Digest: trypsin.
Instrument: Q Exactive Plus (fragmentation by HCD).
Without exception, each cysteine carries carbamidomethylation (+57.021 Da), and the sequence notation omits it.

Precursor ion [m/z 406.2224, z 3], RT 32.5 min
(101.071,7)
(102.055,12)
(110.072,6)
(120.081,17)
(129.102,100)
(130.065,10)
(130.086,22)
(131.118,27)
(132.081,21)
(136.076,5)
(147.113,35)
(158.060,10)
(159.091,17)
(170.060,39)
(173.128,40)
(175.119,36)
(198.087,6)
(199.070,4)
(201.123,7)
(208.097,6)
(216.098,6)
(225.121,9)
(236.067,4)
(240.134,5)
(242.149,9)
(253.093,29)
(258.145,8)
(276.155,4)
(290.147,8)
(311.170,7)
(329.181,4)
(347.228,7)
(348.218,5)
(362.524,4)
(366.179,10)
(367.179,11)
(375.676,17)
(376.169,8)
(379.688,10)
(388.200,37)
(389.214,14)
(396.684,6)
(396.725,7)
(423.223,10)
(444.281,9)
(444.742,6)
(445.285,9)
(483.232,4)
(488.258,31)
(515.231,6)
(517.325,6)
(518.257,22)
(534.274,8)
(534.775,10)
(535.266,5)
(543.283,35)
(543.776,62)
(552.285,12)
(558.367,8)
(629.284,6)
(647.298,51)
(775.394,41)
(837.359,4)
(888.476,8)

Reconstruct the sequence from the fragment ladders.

The precursor ion at m/z 406.2224 carries charge 3+, so its neutral mass is 1215.645 Da.

y series | from C-terminus | start H2O + H+ (19.018):
y1 175.119: +156.101 = R
y2 290.147: +115.028 = D
y3 389.214: +99.067 = V
y4 518.257: +129.043 = E
y5 647.298: +129.041 = E
y6 775.394: +128.096 = K
y7 888.476: +113.082 = L/I
Remaining mass between the last y ion and MH+: 328.18 = a gap that this step does not resolve

Series: b; read from: N-terminus; start: a proton (1.007):
b2 242.149: +241.142 = maybe L/I + Q; order not shown
b3 329.181: +87.032 = S

Sequence with mass gaps: [241.142]SLKEEVDR. Mass does not tell L from I, so L stands for either.

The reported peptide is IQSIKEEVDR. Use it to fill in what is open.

Gap 241.142 -> IQ (241.143)
The peptide's calculated mass is 1215.646 Da.

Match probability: 0.99
Identified fragments: y(1) = 175.119, y(2) = 290.147, y(3) = 389.214, y(4) = 518.257, y(5) = 647.298, y(6) = 775.394, y(6) 2+ = 388.200, y(7) = 888.476, y(7) 2+ = 444.742, y(8) 2+ = 488.258, y(9) 2+ = 552.285, b(2) = 242.149, b(3) = 329.181, y(5)-H2O = 629.284, y(6)-NH3 2+ = 379.688, y(9)-H2O 2+ = 543.283, y(9)-NH3 2+ = 543.776, b(2)-NH3 = 225.121, b(3)-H2O = 311.170, internal-SI-CO = 173.128, internal-QS-H2O = 198.087, internal-SI = 201.123, internal-QS = 216.098, internal-KE-H2O = 240.134, internal-KE = 258.145, imm Q = 101.071, imm E = 102.055